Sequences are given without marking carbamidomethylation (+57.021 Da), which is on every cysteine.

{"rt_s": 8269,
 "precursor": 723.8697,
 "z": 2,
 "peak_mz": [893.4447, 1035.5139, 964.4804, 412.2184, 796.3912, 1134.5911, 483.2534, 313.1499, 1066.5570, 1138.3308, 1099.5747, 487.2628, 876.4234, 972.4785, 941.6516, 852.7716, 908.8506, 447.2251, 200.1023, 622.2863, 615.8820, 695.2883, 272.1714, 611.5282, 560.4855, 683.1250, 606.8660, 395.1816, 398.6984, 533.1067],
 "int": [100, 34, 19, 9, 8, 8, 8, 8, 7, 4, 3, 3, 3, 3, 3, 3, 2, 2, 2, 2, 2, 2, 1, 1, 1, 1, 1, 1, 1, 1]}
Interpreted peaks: int AQ at 200.10; y2+ at 272.17; b3+ at 313.15; y7++ at 398.70; b4+ at 412.22; y8++ at 447.23; b5+ at 483.25; y4+ at 487.26; y7+ at 796.39; y8-NH3+ at 876.42; y8+ at 893.44; y9+ at 964.48; y10+ at 1035.51; y11+ at 1134.59
Rank 1: [Acetyl]-AAQVAAPPPDSQPR
ID confidence: 99%
Modifications: acetylation on the N-terminus
Chemical formula: C62H99N19O21
Theoretical neutral mass: 1445.7263 Da
Share of listed intensity explained: 85%
From protein: Histone deacetylase complex subunit SAP18 (LOC112291084, A0A2K1JJ56)
Protein positions: 2-15
Protein's organism: Physcomitrium patens
Neutral mass: 1445.725 Da

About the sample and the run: The sample was prepared from Physcomitrium patens. Protein cleavage by trypsin. Mass spectrometer used: LTQ Orbitrap Velos.